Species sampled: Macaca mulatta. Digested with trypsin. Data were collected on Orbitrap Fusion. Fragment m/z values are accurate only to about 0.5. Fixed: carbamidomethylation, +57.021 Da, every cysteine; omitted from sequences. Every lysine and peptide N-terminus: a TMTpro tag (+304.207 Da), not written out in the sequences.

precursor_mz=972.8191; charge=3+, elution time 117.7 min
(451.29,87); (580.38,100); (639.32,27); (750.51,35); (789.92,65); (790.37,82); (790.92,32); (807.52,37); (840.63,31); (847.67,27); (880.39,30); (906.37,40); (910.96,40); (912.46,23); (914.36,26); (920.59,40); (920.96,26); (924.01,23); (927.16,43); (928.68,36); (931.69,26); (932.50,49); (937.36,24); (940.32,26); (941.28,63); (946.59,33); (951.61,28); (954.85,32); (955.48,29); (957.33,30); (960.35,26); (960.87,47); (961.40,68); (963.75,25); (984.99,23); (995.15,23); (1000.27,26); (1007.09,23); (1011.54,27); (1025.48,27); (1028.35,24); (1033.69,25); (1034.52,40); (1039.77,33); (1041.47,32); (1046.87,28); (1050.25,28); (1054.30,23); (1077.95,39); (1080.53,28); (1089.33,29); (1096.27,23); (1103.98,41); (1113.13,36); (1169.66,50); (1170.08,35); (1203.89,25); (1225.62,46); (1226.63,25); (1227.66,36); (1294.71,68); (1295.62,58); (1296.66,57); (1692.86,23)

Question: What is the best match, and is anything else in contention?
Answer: MAEDEAETIGNLIEECGGLEK
Conf.: 0.99

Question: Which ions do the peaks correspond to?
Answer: 451.29 = y1+ | 580.38 = y2+ | 750.51 = y4+ | 807.52 = y5+ | 1225.62 = y8+ | 880.39 = b5+ | 951.61 = b6+ | 1080.53 = b7+ | 1294.71 = b9+ | 790.37 = b12++ | 910.96 = b14++ | 1226.63 = y8+ M+1 | 1295.62 = b9+ M+1

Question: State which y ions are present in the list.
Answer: y1, y2, y4, y5 and y8.

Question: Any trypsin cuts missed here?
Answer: The peptide contains none.

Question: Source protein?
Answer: Importin subunit alpha (KPNA4, A0A1D5RGP8), residues 441 to 461.